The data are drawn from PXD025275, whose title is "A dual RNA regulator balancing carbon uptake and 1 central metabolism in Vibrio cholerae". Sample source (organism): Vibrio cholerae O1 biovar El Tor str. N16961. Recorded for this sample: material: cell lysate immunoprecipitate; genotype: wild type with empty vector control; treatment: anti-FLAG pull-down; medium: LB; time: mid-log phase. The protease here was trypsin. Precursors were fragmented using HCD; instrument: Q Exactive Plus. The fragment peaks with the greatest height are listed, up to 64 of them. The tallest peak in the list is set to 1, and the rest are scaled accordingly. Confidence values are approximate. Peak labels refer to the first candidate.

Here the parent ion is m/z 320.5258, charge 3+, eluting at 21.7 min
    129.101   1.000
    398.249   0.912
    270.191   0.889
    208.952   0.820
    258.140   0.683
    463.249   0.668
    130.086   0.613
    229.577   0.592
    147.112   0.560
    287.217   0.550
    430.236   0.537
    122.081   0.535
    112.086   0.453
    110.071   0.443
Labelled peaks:
ion	m/z
y1-H2O	129.10
b3	398.25
b2	270.19
y2-NH3	258.14
y4	463.25
y1-NH3	130.09
y1	147.11
Imm-R-NH3	112.09
Peptide candidates:
1) RLQVTSQK, confident
Modified residues: none | Chemical formula: C40H74N14O13 | Calculated mass: 958.5560 Da | Mass error: -0.4 ppm | Matched intensity: 62% | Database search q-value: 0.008 | Species: Vibrio cholerae | Stretches of unproven order: R1-L2, T5-Q7